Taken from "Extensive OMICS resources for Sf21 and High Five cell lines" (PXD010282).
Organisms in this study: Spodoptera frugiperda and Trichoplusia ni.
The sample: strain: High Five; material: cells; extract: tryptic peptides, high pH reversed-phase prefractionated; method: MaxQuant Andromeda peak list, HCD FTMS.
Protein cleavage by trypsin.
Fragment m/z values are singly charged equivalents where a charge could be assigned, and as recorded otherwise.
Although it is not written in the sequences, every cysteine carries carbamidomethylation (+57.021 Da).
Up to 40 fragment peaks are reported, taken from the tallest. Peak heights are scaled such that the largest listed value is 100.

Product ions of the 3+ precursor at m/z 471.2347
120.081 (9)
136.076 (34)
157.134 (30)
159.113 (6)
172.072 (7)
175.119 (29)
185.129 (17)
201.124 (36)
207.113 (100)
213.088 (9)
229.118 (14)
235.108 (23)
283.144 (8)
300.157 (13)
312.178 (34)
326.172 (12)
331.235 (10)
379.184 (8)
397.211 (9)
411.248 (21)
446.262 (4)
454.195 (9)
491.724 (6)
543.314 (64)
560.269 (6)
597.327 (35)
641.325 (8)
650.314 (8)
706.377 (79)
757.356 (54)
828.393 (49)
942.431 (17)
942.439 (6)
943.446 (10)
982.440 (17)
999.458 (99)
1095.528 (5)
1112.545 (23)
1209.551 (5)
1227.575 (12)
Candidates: {"IADLGNACWVHR": 0.99}
Modifications: only the fixed ones | Formula: C61H94N20O17S | Share of listed intensity explained: 55% | Cleavages seen: 10 of 11
Peak annotations: 175.119 y1, 312.178 y2, 411.248 y3, 597.327 y4, 757.356 y5, 379.184 y5²⁺, 828.393 y6, 942.439 y7, 999.458 y8, 1112.545 y9, 1227.575 y10, 185.129 b2, 300.157 b3, 982.440 y8-NH3, 491.724 y8-NH3²⁺, 1095.528 y9-NH3, 1209.551 y10-H2O, 157.134 a2, 172.072 int GN, 201.124 int DL-CO, 229.118 int DL